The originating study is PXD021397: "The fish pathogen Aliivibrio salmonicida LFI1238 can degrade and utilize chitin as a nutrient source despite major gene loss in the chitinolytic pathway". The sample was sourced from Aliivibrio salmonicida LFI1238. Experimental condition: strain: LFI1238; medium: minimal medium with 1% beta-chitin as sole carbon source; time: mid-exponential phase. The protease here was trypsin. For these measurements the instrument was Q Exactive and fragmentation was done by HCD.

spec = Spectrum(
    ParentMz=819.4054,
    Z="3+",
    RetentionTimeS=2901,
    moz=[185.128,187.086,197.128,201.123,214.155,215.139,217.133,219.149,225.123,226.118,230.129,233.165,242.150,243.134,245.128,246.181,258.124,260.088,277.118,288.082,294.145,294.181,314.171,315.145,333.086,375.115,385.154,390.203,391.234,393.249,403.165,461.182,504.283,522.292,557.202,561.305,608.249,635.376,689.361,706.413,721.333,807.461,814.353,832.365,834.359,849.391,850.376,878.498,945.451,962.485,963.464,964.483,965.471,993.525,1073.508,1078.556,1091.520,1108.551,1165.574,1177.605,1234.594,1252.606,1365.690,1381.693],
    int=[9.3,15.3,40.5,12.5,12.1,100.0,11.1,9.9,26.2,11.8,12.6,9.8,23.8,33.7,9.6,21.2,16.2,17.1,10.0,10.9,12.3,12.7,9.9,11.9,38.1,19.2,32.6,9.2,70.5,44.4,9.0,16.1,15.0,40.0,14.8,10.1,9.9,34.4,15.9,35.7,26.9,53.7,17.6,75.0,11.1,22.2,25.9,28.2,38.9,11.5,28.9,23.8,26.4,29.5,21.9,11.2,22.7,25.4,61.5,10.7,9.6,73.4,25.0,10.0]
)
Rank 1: ELC(cam)GDKFIQLSGDDATALEFVK (99%)
Chemical formula: C108H170N26O37S | Monoisotopic mass: 2455.1941 Da | Error: +0.1 ppm | Share of listed intensity explained: 74% | Species: Aliivibrio salmonicida | Measured neutral mass: 2455.194 Da | Order taken from the database: E1-L2, G4-F7, V21-K22
Peak assignments:
246.181	y2
393.249	y3
197.128	y3(2+)
522.292	y4
635.376	y5
706.413	y6
807.461	y7
878.498	y8
993.525	y9
1108.551	y10
1165.574	y11
1252.606	y12
1365.690	y13
243.134	b2
403.165	b3
850.376	b7
963.464	b8
1091.520	b9
504.283	y4-18
1234.594	y12-18
225.123	b2-18
385.154	b3-18
557.202	b5-18
832.365	b7-18
945.451	b8-18
1073.508	b9-18
215.139	a2
185.128	int AL
201.123	int LS
214.155	int IQ-28
242.150	int IQ
260.088	int SGD
277.118	int EF
288.082	int GDD
314.171	int ALE
333.086	int C(cam)GD
375.115	int SGDD
390.203	int LEF
461.182	int C(cam)GDK
Further peaks fit a co-eluting peptide: AWGFNVC(cam)QTAIPFK [z=2] - b2 258.124, y2 294.181, b3 315.145, y3 391.234, y10 1177.605, y12 1381.693